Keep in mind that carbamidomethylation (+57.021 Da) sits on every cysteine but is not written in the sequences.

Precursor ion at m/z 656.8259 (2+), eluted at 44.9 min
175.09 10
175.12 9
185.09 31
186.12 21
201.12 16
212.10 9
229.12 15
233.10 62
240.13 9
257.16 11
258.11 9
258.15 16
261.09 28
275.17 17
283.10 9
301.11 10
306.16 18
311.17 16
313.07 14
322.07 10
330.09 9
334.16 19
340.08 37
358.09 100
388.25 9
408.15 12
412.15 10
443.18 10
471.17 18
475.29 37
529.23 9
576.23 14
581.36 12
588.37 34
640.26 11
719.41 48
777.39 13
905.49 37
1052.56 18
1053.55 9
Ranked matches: {"EMFWMLSLQK": 0.99}
Elemental formula: C61H93N13O15S2 | Precursor mass error: +1.3 ppm | Intensity explained: 41% | Bond coverage: 7 of 9 | Protein: Izumo sperm-egg fusion protein 1 isoform X1 (IZUMO1, A0A8U0RYE2) | Measured neutral mass: 1311.637 Da
Annotated peaks: {"y2": 275.17, "y3": 388.25, "y4": 475.29, "y5": 588.37, "y6": 719.41, "y7": 905.49, "y8": 1052.56, "b2": 261.09, "y2-H2O": 257.16, "y2-NH3": 258.15, "b4-H2O": 576.23, "a2": 233.10}

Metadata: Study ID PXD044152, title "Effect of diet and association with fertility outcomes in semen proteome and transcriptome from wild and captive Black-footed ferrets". The biological source of the sample is Mustela nigripes. Sample conditions: material: semen (pooled by diet group); method: C18 nanoLC 60 min, Orbitrap Exploris 480, data-dependent acquisition. Proteolysis was carried out with trypsin.